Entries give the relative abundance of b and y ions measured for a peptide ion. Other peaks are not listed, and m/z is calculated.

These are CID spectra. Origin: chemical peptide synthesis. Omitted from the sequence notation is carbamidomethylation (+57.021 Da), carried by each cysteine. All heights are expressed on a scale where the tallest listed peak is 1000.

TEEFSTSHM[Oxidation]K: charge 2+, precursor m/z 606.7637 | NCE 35
231.098 | 523 [b2]
294.148 | 268 [y2]
310.147 | 74 [y5++]
360.140 | 398 [b3]
427.197 | 115 [y7++]
431.207 | 146 [y3]
460.193 | 161 [b8++]
491.719 | 909 [y8++]
507.209 | 248 [b4]
518.239 | 367 [y4]
533.711 | 67 [b9++]
556.240 | 249 [y9++]
619.287 | 271 [y5]
695.288 | 55 [b6]
706.319 | 905 [y6]
782.320 | 90 [b7]
853.387 | 1000 [y7]
919.379 | 329 [b8]
982.430 | 782 [y8]
1066.415 | 194 [b9]
1111.472 | 17 [y9]

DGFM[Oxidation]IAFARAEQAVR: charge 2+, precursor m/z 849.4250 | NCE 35
274.187 | 3 [y2]
320.124 | 7 [b3]
345.224 | 7 [y3]
450.754 | 1 [y8++]
467.159 | 14 [b4]
473.283 | 94 [y4]
524.288 | 4 [y9++]
548.766 | 3 [b10++]
559.807 | 9 [y10++]
580.244 | 4 [b5]
602.326 | 11 [y5]
613.287 | 5 [b11++]
616.349 | 24 [y11++]
651.281 | 9 [b6]
673.363 | 33 [y6]
677.316 | 11 [b12++]
689.867 | 12 [y12++]
712.835 | 16 [b13++]
762.369 | 15 [b14++]
763.401 | 11 [y13++]
791.912 | 1000 [y14++]
798.349 | 15 [b7]
869.386 | 4 [b8]
900.501 | 5 [y8]
1025.487 | 10 [b9]
1047.569 | 7 [y9]
1096.524 | 8 [b10]
1118.607 | 4 [y10]
1225.567 | 74 [b11]
1231.691 | 1 [y11]
1353.626 | 7 [b12]
1378.726 | 1 [y12]
1424.663 | 5 [b13]
1523.731 | 48 [b14]
1525.794 | 5 [y13]

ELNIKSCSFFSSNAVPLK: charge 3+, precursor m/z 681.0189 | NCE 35
228.663 | 4 [y4++]
243.134 | 15 [b2]
260.197 | 23 [y2]
264.181 | 1 [y5++]
321.203 | 2 [y6++]
343.198 | 3 [b6++]
357.177 | 846 [b3]
357.250 | 846 [y3]
408.235 | 24 [y8++]
423.213 | 12 [b7++]
456.318 | 215 [y4]
466.729 | 5 [b8++]
470.261 | 27 [b4]
481.769 | 60 [y9++]
527.355 | 49 [y5]
540.263 | 37 [b9++]
555.303 | 16 [y10++]
598.819 | 23 [y11++]
613.797 | 84 [b10++]
641.398 | 68 [y6]
657.313 | 76 [b11++]
722.350 | 14 [y13++]
728.430 | 87 [y7]
786.398 | 64 [y14++]
793.369 | 283 [b14++]
815.462 | 194 [y8]
842.904 | 1000 [b15++]
842.940 | 1000 [y15++]
845.419 | 23 [b7]
891.430 | 34 [b16++]
899.961 | 48 [y16++]
932.451 | 24 [b8]
947.972 | 81 [b17++]
956.503 | 10 [y17++]
962.531 | 121 [y9]
1079.519 | 54 [b9]
1109.599 | 7 [y10]
1196.631 | 3 [y11]
1313.620 | 1 [b11]
1443.694 | 1 [y13]

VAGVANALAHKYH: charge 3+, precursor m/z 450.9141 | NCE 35
156.077 | 5 [y1]
171.113 | 100 [b2]
228.134 | 21 [b3]
292.651 | 2 [y4++]
319.140 | 6 [y2]
327.203 | 35 [b4]
328.169 | 12 [y5++]
384.711 | 3 [y6++]
398.240 | 5 [b5]
420.230 | 3 [y7++]
477.251 | 26 [y8++]
512.770 | 226 [y9++]
516.801 | 1 [b11++]
562.304 | 50 [y10++]
583.320 | 6 [b7]
584.294 | 9 [y4]
590.815 | 1000 [y11++]
598.333 | 7 [b12++]
626.333 | 418 [y12++]
655.331 | 5 [y5]
696.404 | 1 [b8]
767.441 | 1 [b9]
768.415 | 2 [y6]
839.452 | 1 [y7]
904.500 | 1 [b10]
953.495 | 1 [y8]

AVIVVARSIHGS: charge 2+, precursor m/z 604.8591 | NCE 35
171.113 | 8 [b2]
284.197 | 172 [b3]
300.130 | 203 [y3]
355.240 | 61 [b7++]
364.196 | 9 [y7++]
383.265 | 163 [b4]
398.756 | 23 [b8++]
413.214 | 58 [y4]
413.730 | 58 [y8++]
455.298 | 23 [b9++]
463.264 | 200 [y9++]
482.334 | 103 [b5]
500.246 | 163 [y5]
519.806 | 541 [y10++]
523.827 | 1000 [b10++]
552.338 | 786 [b11++]
569.341 | 66 [y11++]
656.347 | 109 [y6]
709.472 | 115 [b7]
727.385 | 336 [y7]
796.504 | 82 [b8]
826.453 | 459 [y8]
909.588 | 883 [b9]
925.521 | 286 [y9]
1038.605 | 84 [y10]
1046.647 | 21 [b10]
1103.668 | 2 [b11]

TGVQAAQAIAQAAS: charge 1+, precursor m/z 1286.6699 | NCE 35
376.183 | 1 [y4]
386.203 | 2 [b4]
447.220 | 2 [y5]
457.241 | 9 [b5]
528.278 | 23 [b6]
560.304 | 3 [y6]
631.341 | 7 [y7]
656.336 | 44 [b7]
727.373 | 130 [b8]
759.400 | 22 [y8]
830.437 | 12 [y9]
840.457 | 345 [b9]
901.474 | 4 [y10]
911.495 | 283 [b10]
1029.532 | 15 [y11]
1039.553 | 342 [b11]
1110.590 | 967 [b12]
1128.601 | 6 [y12]
1181.627 | 1000 [b13]
1185.622 | 1 [y13]

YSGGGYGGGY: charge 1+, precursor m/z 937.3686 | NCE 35
296.124 | 17 [y3]
308.124 | 10 [b3]
353.146 | 87 [y4]
365.146 | 16 [b4]
422.167 | 102 [b5]
516.209 | 313 [y5]
573.230 | 214 [y6]
585.230 | 387 [b6]
630.252 | 213 [y7]
642.252 | 156 [b7]
687.273 | 1000 [y8]
699.273 | 192 [b8]
756.295 | 333 [b9]
774.305 | 236 [y9]

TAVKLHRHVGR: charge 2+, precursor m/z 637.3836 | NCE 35
272.160 | 48 [b3]
331.209 | 169 [y3]
400.255 | 48 [b4]
437.760 | 121 [y7++]
468.268 | 1000 [y4]
472.283 | 255 [b8++]
501.807 | 246 [y8++]
513.340 | 375 [b5]
521.817 | 365 [b9++]
550.328 | 227 [b10++]
586.860 | 263 [y10++]
624.369 | 264 [y5]
650.398 | 93 [b6]
761.428 | 188 [y6]
806.500 | 388 [b7]
874.512 | 125 [y7]
943.558 | 167 [b8]
1042.627 | 175 [b9]
1099.648 | 511 [b10]

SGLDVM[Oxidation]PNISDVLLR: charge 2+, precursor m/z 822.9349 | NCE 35
258.145 | 6 [b3]
288.203 | 14 [y2]
373.172 | 43 [b4]
401.287 | 36 [y3]
408.253 | 2 [y7++]
465.274 | 1 [y8++]
472.240 | 74 [b5]
500.355 | 31 [y4]
513.801 | 10 [y9++]
587.318 | 63 [y10++]
615.382 | 22 [y5]
619.276 | 194 [b6]
636.853 | 24 [y11++]
694.366 | 28 [y12++]
702.414 | 140 [y6]
716.328 | 6 [b7]
750.908 | 36 [y13++]
779.419 | 6 [y14++]
815.499 | 26 [y7]
830.371 | 1 [b8]
929.541 | 22 [y8]
943.455 | 60 [b9]
1026.594 | 1000 [y9]
1030.487 | 9 [b10]
1145.514 | 22 [b11]
1173.630 | 372 [y10]
1244.583 | 26 [b12]
1272.698 | 51 [y11]
1357.667 | 16 [b13]
1387.725 | 16 [y12]
1470.751 | 26 [b14]
1500.809 | 1 [y13]

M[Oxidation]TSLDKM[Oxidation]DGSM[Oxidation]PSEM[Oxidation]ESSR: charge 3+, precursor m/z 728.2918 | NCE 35
249.090 | 52 [b2]
262.151 | 11 [y2]
313.134 | 4 [y5++]
336.122 | 9 [b3]
349.183 | 34 [y3]
377.655 | 1 [y6++]
420.186 | 1 [b7++]
421.171 | 7 [y7++]
449.206 | 13 [b4]
469.698 | 655 [y8++]
478.226 | 39 [y4]
506.210 | 10 [b9++]
543.216 | 153 [y9++]
549.726 | 49 [b10++]
564.233 | 53 [b5]
586.732 | 24 [y10++]
615.242 | 97 [y11++]
623.243 | 337 [b11++]
625.261 | 66 [y5]
671.770 | 17 [b12++]
672.756 | 41 [y12++]
692.328 | 26 [b6]
715.286 | 25 [b13++]
746.273 | 13 [y13++]
754.304 | 57 [y6]
779.807 | 31 [b14++]
810.321 | 52 [y14++]
839.364 | 15 [b7]
841.336 | 59 [y7]
867.834 | 127 [y15++]
917.846 | 29 [b16++]
924.376 | 154 [y16++]
938.388 | 1000 [y8]
954.391 | 45 [b8]
961.362 | 23 [b17++]
1011.412 | 28 [b9]
1018.416 | 25 [y18++]
1085.424 | 34 [y9]
1098.444 | 67 [b10]
1172.456 | 5 [y10]
1229.477 | 25 [y11]
1245.480 | 167 [b11]
1344.504 | 3 [y12]
1429.564 | 2 [b13]

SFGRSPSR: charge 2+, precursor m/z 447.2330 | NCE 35
175.119 | 1000 [y1]
235.108 | 636 [b2]
262.151 | 45 [y2]
268.135 | 75 [b5++]
292.129 | 180 [b3]
301.672 | 111 [y5++]
316.661 | 254 [b6++]
330.183 | 389 [y6++]
359.204 | 973 [y3]
360.177 | 328 [b7++]
403.717 | 595 [y7++]
448.230 | 151 [b4]
535.262 | 485 [b5]
602.337 | 58 [y5]
632.315 | 232 [b6]
719.347 | 780 [b7]

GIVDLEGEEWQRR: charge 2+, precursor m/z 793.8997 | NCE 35
270.181 | 13 [b3]
331.220 | 8 [y2]
385.208 | 28 [b4]
452.225 | 11 [y6++]
459.279 | 12 [y3]
480.736 | 306 [y7++]
498.292 | 16 [b5]
545.257 | 23 [y8++]
601.799 | 1000 [y9++]
627.335 | 28 [b6]
645.358 | 91 [y4]
659.313 | 53 [y10++]
684.356 | 6 [b7]
708.847 | 39 [y11++]
765.389 | 13 [y12++]
774.401 | 71 [y5]
813.399 | 10 [b8]
903.443 | 5 [y6]
942.441 | 22 [b9]
960.465 | 60 [y7]
1089.507 | 9 [y8]
1128.521 | 8 [b10]
1202.591 | 3 [y9]
1256.579 | 5 [b11]
1317.618 | 6 [y10]
1412.680 | 60 [b12]
1416.687 | 1 [y11]

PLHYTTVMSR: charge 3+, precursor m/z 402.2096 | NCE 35
175.119 | 36 [y1]
197.099 | 28 [y3++]
211.144 | 7 [b2]
246.634 | 79 [y4++]
256.137 | 19 [b4++]
262.151 | 111 [y2]
306.661 | 318 [b5++]
347.681 | 20 [y6++]
348.203 | 272 [b3]
357.184 | 107 [b6++]
393.191 | 1000 [y3]
429.213 | 9 [y7++]
472.239 | 23 [b8++]
492.260 | 210 [y4]
497.742 | 24 [y8++]
511.266 | 29 [b4]
554.284 | 35 [y9++]
593.308 | 244 [y5]
612.314 | 59 [b5]
694.355 | 16 [y6]
713.362 | 89 [b6]
812.430 | 28 [b7]
857.419 | 1 [y7]

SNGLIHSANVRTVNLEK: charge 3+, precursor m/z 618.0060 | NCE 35
195.123 | 1 [y3++]
202.082 | 44 [b2]
252.145 | 4 [y4++]
259.104 | 109 [b3]
276.155 | 17 [y2]
355.185 | 81 [b7++]
372.188 | 94 [b4]
389.239 | 12 [y3]
430.253 | 8 [y7++]
447.725 | 1 [b9++]
479.788 | 11 [y8++]
485.272 | 39 [b5]
503.282 | 12 [y4]
536.809 | 31 [y9++]
572.328 | 92 [y10++]
575.310 | 22 [b11++]
602.351 | 21 [y5]
615.844 | 8 [y11++]
622.331 | 9 [b6]
684.373 | 757 [y12++]
703.398 | 22 [y6]
709.363 | 16 [b7]
732.389 | 107 [b14++]
740.915 | 1000 [y13++]
780.400 | 52 [b8]
788.931 | 59 [b15++]
797.457 | 154 [y14++]
825.968 | 424 [y15++]
853.453 | 362 [b16++]
859.500 | 8 [y7]
882.989 | 10 [y16++]
894.443 | 3 [b9]
958.568 | 3 [y8]
993.511 | 6 [b10]
1072.611 | 6 [y9]
1143.648 | 6 [y10]
1149.612 | 2 [b11]
1230.680 | 14 [y11]
1349.728 | 1 [b13]